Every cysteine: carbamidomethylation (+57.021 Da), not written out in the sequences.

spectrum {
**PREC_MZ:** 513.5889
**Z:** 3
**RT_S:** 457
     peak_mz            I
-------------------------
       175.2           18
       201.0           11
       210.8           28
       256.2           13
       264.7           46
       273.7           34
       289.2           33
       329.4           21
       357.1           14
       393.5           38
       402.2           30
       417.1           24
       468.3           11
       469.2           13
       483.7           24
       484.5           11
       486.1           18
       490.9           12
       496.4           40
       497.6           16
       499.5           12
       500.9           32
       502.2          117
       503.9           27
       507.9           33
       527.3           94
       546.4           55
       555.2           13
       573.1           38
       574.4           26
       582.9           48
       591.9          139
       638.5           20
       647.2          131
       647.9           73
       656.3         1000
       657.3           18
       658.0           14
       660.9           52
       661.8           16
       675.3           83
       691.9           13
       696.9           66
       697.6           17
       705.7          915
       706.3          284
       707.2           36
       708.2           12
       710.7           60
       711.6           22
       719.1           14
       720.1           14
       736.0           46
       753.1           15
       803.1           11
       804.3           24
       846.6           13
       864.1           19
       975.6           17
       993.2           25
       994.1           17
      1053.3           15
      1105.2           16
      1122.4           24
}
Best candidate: KVEESYQEEKNR
Match confidence: 99%
PTMs: none
Elemental formula: C64H103N19O25
Error: +4.9 ppm
Bonds covered: 10 of 11
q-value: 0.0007
Stretches of unproven order: N11-R12
Fragment ions:
273.7 y4 2+
289.2 y2
402.2 y6 2+
417.1 y3
483.7 y7 2+
527.3 y8 2+
546.4 y4
573.1 b5
582.9 y9-H2O 2+
591.9 y9 2+
647.2 y10-H2O 2+
656.3 y10 2+
675.3 y5
696.9 y11-H2O 2+
705.7 y11 2+
1122.4 b9

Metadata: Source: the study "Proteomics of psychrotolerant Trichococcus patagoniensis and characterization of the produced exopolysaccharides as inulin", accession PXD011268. The sample was sourced from Trichococcus patagoniensis. The proteins underwent trypsin digestion. Recorded with CID fragmentation (instrument: LTQ Orbitrap). Expect fragment mass errors of up to 0.5 m/z.